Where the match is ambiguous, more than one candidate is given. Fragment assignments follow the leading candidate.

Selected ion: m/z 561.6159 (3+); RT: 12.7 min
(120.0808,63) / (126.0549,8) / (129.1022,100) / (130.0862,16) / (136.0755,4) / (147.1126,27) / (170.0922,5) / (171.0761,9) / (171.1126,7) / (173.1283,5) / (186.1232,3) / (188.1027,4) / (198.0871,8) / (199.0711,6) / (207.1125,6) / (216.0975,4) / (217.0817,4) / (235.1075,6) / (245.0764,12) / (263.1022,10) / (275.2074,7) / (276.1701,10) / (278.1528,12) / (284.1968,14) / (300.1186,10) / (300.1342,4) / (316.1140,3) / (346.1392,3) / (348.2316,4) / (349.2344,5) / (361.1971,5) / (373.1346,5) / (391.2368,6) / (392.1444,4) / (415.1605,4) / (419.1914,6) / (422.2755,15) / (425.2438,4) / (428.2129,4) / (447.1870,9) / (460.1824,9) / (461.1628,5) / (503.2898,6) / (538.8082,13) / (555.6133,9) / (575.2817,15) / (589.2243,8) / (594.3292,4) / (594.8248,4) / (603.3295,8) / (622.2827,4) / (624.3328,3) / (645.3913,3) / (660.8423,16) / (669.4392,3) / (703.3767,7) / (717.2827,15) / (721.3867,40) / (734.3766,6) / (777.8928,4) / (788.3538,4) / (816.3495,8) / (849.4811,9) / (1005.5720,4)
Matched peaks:
imm. F: 120.0808
y1-H2O: 129.1022
y1-NH3: 130.0862
y1: 147.1126
a2: 188.1027
b2-H2O: 198.0871
b2-NH3: 199.0711
SF-CO internal: 207.1125
b2: 216.0975
DE-CO internal: 217.0817
SF internal: 235.1075
DE internal: 245.0764
FD internal: 263.1022
y2: 275.2074
FK internal: 276.1701
PSD internal: 300.1186
DEA internal: 316.1140
b3-NH3: 346.1392
y6^2: 361.1971
DEAG internal: 373.1346
FDE internal: 392.1444
y3: 422.2755
y7^2: 425.2438
KPSD internal: 428.2129
PSDF internal: 447.1870
b4-H2O: 460.1824
b4-NH3: 461.1628
y9^2: 503.2898
y10^2: 538.8082
precursor-H2O^3: 555.6133
PSDFK internal: 575.2817
b5-H2O: 589.2243
y11-H2O^2: 594.3292
y11^2: 603.3295
b12-H2O^2: 622.2827
y5: 624.3328
y12^2: 660.8423
y6-H2O: 703.3767
b7-H2O: 717.2827
y6: 721.3867
y13^2: 734.3766
y14^2: 777.8928
b8-H2O: 816.3495
y7: 849.4811
y9: 1005.5720
Best match: QSFDEAGVKPSDFKK
P(correct): 99%
Formula: C75H115N19O25
Error: -3.1 ppm
Explained intensity: 83%
Bond coverage: 12 of 14
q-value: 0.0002
Protein: Phenylacetate--CoA ligase (Cthe_2792, A3DJ62)
Location: 43-57
Species: Acetivibrio thermocellus
Precursor neutral mass: 1681.826 Da
Order not fixed by the main ion series: G7-V8, S11-D12

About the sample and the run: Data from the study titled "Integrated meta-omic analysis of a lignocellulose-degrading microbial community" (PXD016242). Conditions of this sample: organism: SEM1b microbial consortium (Ruminiclostridium thermocellum, Coprothermobacter proteolyticus, Methanothermobacter thermautotrophicus and others); material: cells from culture; medium: spruce cellulose medium; time: 13 h. Protease for the digest: trypsin. Which instrument and fragmentation? Q Exactive and HCD.